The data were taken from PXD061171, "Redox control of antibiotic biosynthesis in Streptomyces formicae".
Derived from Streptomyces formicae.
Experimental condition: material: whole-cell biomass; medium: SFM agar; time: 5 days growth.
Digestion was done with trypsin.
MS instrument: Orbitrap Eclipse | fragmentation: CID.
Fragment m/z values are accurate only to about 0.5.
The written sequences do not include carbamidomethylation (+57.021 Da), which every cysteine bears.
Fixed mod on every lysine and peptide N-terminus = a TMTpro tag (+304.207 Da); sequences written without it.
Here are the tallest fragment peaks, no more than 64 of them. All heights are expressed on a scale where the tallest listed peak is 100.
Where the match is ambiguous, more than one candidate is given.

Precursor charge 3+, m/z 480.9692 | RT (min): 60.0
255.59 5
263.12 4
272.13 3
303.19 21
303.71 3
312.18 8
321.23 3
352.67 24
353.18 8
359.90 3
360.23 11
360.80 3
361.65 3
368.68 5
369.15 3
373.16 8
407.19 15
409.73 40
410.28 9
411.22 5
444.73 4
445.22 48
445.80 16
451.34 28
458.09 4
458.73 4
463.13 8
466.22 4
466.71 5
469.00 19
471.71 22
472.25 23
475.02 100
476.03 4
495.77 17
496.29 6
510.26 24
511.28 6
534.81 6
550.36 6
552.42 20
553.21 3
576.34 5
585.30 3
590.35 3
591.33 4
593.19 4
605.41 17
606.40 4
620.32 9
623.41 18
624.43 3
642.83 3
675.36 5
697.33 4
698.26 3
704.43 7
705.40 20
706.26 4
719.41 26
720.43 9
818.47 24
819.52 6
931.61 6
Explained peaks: 451.34: y1 +K, 552.42: y2 +T, 623.41: y3 +A, 620.32: b3 +SDI, 719.41: b4 +V, 360.23: b4++, 818.47: b5 +V, 409.73: b5++, 445.22: b6++ +A, 495.77: b7++ +T, 605.41: y3-H2O, 705.40: y4-NH3, 475.02: prec-H2O+++, 624.43: y3 isotope, 706.26: y4-NH3 isotope, 720.43: b4 isotope, 819.52: b5 isotope
What it could be:
* SDIVVATK 0.99
Mods: only the fixed ones
Molecular formula: C52[13C]14H115N11[15N]4O19
Precursor error: +0.9 ppm
Cleavages seen: 5 of 7
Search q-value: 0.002
Source protein: L-fuco-beta-pyranose dehydrogenase (KY5_3860c, A0A291QBD4)
Residues: 81-88
Organism: Streptomyces formicae
Order taken from the database: S1-I3